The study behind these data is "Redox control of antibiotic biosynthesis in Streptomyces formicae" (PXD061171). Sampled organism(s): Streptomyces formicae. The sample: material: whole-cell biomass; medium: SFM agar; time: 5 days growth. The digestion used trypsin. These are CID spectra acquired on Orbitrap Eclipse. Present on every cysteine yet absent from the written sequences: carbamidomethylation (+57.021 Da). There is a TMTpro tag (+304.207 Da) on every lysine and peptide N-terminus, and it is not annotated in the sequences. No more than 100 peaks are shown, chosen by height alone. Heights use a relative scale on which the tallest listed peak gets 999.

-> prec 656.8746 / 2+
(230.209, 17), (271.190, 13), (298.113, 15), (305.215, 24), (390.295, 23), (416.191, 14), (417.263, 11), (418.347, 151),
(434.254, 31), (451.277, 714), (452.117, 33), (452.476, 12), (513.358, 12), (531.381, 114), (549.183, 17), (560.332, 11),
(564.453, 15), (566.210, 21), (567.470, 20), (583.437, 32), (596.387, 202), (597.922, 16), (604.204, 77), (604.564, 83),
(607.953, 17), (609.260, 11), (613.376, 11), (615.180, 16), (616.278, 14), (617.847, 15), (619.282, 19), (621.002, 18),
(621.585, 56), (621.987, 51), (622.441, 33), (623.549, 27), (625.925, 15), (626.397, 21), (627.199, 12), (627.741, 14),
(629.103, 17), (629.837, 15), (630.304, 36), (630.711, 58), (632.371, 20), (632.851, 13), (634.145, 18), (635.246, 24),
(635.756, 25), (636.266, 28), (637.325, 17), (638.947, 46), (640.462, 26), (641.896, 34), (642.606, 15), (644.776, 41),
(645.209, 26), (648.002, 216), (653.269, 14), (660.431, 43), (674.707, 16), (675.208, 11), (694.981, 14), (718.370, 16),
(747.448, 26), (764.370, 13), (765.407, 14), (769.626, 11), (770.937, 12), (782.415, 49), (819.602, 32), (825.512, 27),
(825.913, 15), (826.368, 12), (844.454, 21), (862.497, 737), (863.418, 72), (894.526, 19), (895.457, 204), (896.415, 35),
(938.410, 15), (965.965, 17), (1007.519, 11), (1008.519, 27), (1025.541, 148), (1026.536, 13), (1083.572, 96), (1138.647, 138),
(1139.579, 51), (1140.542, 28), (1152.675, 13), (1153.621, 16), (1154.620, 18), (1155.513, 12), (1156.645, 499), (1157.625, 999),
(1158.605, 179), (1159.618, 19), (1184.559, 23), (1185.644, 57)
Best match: LLESDYIR
Reliability: almost certain
Modified residues: only the fixed ones; Molecular formula: C53[13C]7H98N12[15N]2O18; Mass error: -1.0 ppm; Share of listed intensity explained: 35%; Backbone bonds with an ion: 7 of 7; Source protein: Polyketide beta-ketoacyl synthase (KY5_6669c, A0A291QJI6); Peptide ends: one end was not made by the enzyme; Order not fixed by the main ion series: none
Annotated peaks: 862.50 b5, 451.28 y3, 895.46 y7, 1025.54 b6, 1138.65 b7, 531.38 b2, 660.43 b3, 434.25 y3-NH3, 747.45 b4, 305.22 tag ion, 390.30 a1, 844.45 b5-H2O, 1026.54 b6 isotope, 764.37 y6-H2O, 513.36 b2-H2O, 1007.52 b6-H2O